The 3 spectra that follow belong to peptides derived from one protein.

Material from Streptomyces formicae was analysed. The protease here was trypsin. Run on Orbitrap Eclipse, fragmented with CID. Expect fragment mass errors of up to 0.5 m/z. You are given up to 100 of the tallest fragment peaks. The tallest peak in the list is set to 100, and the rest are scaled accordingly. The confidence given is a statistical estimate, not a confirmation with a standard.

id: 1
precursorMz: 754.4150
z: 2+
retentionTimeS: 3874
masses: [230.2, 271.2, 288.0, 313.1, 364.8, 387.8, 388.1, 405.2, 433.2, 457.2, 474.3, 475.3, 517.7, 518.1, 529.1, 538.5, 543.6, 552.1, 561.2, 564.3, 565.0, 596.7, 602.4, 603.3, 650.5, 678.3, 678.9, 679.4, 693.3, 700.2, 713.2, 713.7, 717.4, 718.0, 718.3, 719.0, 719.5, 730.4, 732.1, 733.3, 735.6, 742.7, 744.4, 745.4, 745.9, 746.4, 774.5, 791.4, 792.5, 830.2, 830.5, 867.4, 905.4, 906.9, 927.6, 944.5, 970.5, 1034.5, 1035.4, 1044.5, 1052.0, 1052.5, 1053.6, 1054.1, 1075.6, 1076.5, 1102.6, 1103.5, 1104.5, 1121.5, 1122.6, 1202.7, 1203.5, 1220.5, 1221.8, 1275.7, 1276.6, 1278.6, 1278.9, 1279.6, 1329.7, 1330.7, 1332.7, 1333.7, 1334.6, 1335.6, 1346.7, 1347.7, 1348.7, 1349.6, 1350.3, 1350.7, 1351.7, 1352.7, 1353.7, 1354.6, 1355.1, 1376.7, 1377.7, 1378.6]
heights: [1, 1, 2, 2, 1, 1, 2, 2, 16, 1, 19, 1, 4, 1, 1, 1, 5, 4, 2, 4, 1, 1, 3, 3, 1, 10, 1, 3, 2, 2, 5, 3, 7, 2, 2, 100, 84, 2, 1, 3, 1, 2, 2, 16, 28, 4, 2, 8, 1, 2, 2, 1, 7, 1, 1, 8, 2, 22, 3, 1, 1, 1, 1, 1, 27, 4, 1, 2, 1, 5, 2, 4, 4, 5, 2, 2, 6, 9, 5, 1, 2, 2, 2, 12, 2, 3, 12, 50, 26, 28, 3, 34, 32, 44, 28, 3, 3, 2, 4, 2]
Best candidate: (tmtpro)-QMNLNESVLR
How sure: 99%
Fragment assignments:
y2	288.0
b1	433.2
y4	474.3
y4 M+1	475.3
b2	564.3
b3	678.3
y6	717.4
precursor-H2O++	745.4
b4-NH3	774.5
b4	791.4
b4 M+1	792.5
y7	830.5
b5	905.4
y8	944.5
b6	1034.5
b6 M+1	1035.4
y9	1075.6
y9 M+1	1076.5
b7	1121.5
b7 M+1	1122.6
b8-H2O	1202.7
b8-NH3	1203.5
b8	1220.5
b9	1333.7
b9 M+1	1334.6

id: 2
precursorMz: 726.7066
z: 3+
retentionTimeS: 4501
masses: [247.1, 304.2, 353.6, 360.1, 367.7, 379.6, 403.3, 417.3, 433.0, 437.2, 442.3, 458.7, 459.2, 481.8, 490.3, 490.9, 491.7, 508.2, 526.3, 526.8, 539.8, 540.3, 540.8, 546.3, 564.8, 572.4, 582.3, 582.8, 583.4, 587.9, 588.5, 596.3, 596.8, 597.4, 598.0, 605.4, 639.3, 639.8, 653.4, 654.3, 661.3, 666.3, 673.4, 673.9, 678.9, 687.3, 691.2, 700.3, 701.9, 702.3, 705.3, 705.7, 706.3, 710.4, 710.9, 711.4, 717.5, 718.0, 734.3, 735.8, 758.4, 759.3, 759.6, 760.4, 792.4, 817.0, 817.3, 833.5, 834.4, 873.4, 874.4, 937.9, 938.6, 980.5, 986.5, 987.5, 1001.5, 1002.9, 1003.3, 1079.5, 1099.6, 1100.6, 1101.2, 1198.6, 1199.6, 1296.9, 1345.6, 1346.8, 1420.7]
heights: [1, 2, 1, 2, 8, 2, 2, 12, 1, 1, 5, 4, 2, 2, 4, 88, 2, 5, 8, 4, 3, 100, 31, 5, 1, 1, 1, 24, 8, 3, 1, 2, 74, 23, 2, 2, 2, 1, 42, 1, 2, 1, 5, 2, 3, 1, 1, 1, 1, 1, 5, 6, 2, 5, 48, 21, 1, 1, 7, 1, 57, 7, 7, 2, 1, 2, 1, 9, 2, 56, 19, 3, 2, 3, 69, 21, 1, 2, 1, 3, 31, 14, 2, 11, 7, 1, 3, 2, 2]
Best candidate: (tmtpro)-HYEVM(ox)VILDPDLEER
How sure: 99%
Fragment assignments:
b3++	367.7
y6++	379.6
b4++	417.3
b1	442.3
b5++	490.9
b6++	540.3
y4	546.3
b7-H2O++	587.9
b7++	596.8
b2	605.4
b8++	653.4
y11++	673.4
b9++	710.9
b3	734.3
y6	758.4
y6 M+1	759.3
b4	833.5
b4 M+1	834.4
y7	873.4
y7 M+1	874.4
b13++	937.9
b5	980.5
y8	986.5
y8 M+1	987.5
b6	1079.5
y9	1099.6
y9 M+1	1100.6
y10	1198.6
y10 M+1	1199.6
y11	1345.6
y11 M+1	1346.8
b9	1420.7

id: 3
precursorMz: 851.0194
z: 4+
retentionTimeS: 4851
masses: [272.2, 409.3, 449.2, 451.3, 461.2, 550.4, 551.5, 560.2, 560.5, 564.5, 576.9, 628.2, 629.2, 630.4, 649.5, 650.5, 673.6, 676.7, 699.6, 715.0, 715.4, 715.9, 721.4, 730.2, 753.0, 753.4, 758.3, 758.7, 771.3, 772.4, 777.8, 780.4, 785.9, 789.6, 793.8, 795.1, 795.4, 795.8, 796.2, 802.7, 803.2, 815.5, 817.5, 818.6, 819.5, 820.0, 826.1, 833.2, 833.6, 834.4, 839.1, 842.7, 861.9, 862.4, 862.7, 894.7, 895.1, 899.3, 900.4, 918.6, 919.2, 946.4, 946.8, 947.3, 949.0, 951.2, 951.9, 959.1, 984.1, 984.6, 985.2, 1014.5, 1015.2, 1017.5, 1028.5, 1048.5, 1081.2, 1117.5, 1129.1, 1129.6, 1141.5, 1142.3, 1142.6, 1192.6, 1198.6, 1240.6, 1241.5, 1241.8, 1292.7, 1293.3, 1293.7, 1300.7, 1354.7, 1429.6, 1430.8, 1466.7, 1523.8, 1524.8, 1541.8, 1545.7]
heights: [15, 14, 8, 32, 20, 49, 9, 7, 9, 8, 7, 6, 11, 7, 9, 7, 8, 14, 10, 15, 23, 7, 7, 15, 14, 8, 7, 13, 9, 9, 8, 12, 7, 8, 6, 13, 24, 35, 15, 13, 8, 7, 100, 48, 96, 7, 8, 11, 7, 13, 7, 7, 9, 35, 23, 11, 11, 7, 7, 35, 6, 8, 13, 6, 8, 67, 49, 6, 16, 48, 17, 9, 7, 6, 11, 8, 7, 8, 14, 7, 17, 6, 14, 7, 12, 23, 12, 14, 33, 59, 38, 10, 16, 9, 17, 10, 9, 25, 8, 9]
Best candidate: (tmtpro)-K(tmtpro)K(tmtpro)PEGIYSVIDLQAEPAVVK(tmtpro)
How sure: 99%
Fragment assignments:
y5++	409.3
y1	451.3
y2	550.4
y2 M+1	551.5
y3	649.5
b11+++	715.4
b12+++	753.0
y12++	793.8
b13+++	795.8
y5	817.5
y5 M+1	818.6
b14+++	819.5
b15+++	862.4
b16+++	894.7
y14++	918.6
y6	946.8
b18+++	951.2
b19+++	984.6
b10++	1014.5
y7	1017.5
b12++	1129.1
b15++	1292.7

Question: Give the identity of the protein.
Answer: Small ribosomal subunit protein bS6 (rpsF, A0ABY3WY54).

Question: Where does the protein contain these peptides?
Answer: HYEVMVILDPDLEER (3-17), KKPEGIYSVIDLQAEPAVVK (54-73), QMNLNESVLR (78-87).

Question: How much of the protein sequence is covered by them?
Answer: 47% of the sequence (45 out of 96 residues).